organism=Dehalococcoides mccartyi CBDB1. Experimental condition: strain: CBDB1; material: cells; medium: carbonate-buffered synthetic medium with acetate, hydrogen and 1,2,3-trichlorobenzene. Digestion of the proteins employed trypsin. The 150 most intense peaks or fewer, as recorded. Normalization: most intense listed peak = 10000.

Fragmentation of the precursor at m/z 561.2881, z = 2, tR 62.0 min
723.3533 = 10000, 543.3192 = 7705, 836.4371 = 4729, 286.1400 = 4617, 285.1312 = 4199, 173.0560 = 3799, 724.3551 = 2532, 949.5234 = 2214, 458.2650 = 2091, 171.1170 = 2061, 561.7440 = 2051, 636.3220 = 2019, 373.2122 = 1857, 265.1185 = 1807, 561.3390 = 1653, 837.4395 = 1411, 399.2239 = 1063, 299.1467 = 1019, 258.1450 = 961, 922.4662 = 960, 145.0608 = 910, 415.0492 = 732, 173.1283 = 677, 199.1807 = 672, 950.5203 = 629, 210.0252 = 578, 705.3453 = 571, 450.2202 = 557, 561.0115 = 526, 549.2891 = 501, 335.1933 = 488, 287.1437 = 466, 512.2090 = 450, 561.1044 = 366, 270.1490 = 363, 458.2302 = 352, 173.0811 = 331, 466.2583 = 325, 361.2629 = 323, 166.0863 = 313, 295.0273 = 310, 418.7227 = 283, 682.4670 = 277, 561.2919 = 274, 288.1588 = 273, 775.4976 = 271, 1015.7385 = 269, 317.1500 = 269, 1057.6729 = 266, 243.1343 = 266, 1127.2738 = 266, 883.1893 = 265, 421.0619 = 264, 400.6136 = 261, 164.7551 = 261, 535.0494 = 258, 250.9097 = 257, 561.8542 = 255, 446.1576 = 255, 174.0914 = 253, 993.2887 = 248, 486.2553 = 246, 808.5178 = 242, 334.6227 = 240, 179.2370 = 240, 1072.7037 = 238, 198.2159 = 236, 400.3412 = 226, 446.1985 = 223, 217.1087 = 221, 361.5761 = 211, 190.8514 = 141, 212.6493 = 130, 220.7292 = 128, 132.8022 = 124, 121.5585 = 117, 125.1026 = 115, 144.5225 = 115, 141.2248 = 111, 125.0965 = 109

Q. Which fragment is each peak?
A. 145.0608 a1, 173.0560 b1, 258.1450 a2, 286.1400 b2, 287.1437 b2 isotope, 335.1933 y3, 399.2239 b3, 418.7227 y8++, 450.2202 y4, 458.2650 a4, 466.2583 y9-H2O++, 486.2553 b4, 549.2891 y5, 561.2919 parent++, 636.3220 y6, 705.3453 y7-H2O, 723.3533 y7, 724.3551 y7 isotope, 836.4371 y8, 837.4395 y8 isotope, 949.5234 y9, 950.5203 y9 isotope

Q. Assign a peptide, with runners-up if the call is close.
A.
- (carb)-ELISSVDTSK (0.90)

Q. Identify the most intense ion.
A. That's y7 at m/z 723.3533, in other words the last 7 residues (SSVDTSK), charge 1+.